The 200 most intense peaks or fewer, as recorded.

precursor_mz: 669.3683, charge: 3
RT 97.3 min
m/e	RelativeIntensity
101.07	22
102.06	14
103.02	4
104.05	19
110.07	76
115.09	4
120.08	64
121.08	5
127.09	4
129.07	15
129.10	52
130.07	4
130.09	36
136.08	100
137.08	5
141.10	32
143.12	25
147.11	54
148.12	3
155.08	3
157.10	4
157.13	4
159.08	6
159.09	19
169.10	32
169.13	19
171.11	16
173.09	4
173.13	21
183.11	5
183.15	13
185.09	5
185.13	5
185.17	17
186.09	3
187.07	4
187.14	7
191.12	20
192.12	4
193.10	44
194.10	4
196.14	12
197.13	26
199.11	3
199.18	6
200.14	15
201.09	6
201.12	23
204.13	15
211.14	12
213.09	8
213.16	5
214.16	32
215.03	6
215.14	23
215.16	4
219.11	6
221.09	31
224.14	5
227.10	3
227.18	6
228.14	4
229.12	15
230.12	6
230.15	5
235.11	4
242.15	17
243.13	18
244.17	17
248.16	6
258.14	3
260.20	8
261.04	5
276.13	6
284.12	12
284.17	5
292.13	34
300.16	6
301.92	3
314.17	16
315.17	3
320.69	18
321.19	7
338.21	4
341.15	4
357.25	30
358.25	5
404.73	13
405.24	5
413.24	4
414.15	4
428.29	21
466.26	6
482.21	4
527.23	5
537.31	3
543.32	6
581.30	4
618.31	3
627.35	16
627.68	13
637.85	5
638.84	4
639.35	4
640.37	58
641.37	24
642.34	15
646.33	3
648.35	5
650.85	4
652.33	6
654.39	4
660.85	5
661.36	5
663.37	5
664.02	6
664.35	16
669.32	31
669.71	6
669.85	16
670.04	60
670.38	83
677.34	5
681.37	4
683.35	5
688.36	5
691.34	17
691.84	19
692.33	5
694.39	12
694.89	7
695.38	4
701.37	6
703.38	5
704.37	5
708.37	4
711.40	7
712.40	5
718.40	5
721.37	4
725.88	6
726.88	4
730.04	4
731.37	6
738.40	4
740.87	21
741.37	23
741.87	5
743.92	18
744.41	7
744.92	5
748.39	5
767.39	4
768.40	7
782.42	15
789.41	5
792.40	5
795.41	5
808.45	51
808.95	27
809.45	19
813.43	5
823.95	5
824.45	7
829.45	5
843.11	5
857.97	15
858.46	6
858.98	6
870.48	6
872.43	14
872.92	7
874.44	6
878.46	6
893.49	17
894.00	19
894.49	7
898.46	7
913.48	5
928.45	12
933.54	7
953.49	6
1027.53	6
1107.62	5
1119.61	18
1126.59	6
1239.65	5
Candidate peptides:
  GYAVEVLLEQNRSWLTK (highly likely, 90%)
Elemental formula: C91H144N24O27
Cleavages seen: 9 of 16
Protein: Constitutive coactivator of peroxisome proliferator-activated receptor gamma (Fam120b, Q6RI63)
Protein positions: 698-714
Neutral mass: 2005.083 Da
Peak assignments: 136.08: imm. Y, 147.11: y1, 129.10: y1-H2O, 808.45: y13 2+, 193.10: a2, 130.09: y1-NH3, 292.13: b3, 221.09: b2, 808.95: y13 2+ 13C, 101.07: imm. Q, 809.45: y13 2+ 13C2, 159.09: imm. W, 894.00: y15 2+ 13C, 743.92: y12 2+, 893.49: y15 2+, 857.97: y14 2+, 102.06: imm. E, 694.39: y11 2+, 894.49: y15 2+ 13C2, 694.89: y11 2+ 13C, 300.16: int. AVE, 248.16: y2, 637.85: y10 2+, 137.08: imm. Y 13C, 230.15: y2-H2O, 581.30: y9 2+, 721.37: b13-H2O 2+, 194.10: a2 13C, 695.38: y11 2+ 13C2, 148.12: y1 13C

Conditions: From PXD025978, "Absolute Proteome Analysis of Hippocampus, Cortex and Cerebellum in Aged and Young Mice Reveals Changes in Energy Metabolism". Sample organism: Mus musculus. Recorded for this sample: strain: C57BL/10J; extract: SDS lysate, MED FASP LysC and trypsin digest. Cleavage enzyme: trypsin. Which instrument and fragmentation? Q Exactive HF and HCD.